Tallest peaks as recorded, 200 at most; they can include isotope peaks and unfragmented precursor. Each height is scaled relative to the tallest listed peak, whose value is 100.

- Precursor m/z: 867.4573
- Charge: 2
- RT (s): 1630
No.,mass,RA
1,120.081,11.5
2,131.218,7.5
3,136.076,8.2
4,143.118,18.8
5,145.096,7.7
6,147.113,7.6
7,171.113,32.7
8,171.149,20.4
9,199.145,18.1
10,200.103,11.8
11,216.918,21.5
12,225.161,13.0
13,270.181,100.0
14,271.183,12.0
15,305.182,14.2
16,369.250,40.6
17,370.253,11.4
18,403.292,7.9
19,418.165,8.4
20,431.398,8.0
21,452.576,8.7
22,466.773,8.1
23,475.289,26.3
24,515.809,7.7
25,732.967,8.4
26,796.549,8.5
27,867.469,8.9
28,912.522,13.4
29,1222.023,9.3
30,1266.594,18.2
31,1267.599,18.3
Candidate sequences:
1. AVVVVGDNENYVGLGTK (90%)
Formula: C76H124N20O26
Monoisotopic mass: 1732.8996 Da
Error: +0.3 ppm
Backbone bonds with an ion: 7 of 16
Protein: Small ribosomal subunit protein uS5 (H312_00850, A0A059F3J8)
Neutral mass: 1732.900 Da
Residues the ladder does not order: A1-V2, G6-V12, G13-L14, G15-T16
Identified fragments: {"270.181": "b3", "369.250": "b4", "171.113": "b2", "475.289": "y5", "171.149": "internal VV-28", "143.118": "a2", "1267.599": "y12 13C", "1266.594": "y12", "199.145": "internal VV", "305.182": "y3", "271.183": "b3 13C", "370.253": "b4 13C", "136.076": "Y immonium", "147.113": "y1"}

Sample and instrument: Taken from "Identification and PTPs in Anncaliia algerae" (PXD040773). Derived from Anncaliia algerae. Recorded for this sample: material: purified polar tubes from germinated spores; extract: total extract: 2.5% SDS with 100 mM DTT. Protease used: trypsin. For these measurements the instrument was Q Exactive HF and fragmentation was done by HCD.